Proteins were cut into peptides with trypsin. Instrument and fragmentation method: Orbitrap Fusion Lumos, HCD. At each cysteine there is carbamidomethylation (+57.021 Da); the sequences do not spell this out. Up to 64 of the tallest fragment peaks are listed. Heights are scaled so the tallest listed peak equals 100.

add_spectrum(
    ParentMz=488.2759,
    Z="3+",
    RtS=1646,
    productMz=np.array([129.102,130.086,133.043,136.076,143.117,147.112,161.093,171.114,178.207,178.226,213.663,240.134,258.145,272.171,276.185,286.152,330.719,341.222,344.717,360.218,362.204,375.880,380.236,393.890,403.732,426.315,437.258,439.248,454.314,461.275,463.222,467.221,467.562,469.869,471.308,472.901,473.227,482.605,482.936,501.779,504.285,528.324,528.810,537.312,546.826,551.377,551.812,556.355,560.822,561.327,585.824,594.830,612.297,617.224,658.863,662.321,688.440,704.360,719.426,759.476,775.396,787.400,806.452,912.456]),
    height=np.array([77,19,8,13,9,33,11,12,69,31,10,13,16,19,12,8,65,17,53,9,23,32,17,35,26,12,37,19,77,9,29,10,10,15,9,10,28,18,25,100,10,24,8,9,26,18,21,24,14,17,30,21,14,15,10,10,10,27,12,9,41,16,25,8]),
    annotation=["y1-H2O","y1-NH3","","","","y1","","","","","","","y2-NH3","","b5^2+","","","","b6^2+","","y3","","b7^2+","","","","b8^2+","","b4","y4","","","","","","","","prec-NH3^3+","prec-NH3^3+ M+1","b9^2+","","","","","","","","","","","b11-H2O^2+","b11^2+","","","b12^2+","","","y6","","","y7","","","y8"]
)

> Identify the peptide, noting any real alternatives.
{"ARLLPHANEVSQK": "very strong, 99%"}

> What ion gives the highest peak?
The peak at m/z 501.779 is b9^2+: the first 9 residues (ARLLPHANE), charge 2+.

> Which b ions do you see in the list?
b4, b5, b6, b7, b8, b9, b11 and b12.

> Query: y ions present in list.
y1, y3, y4, y6, y7 and y8.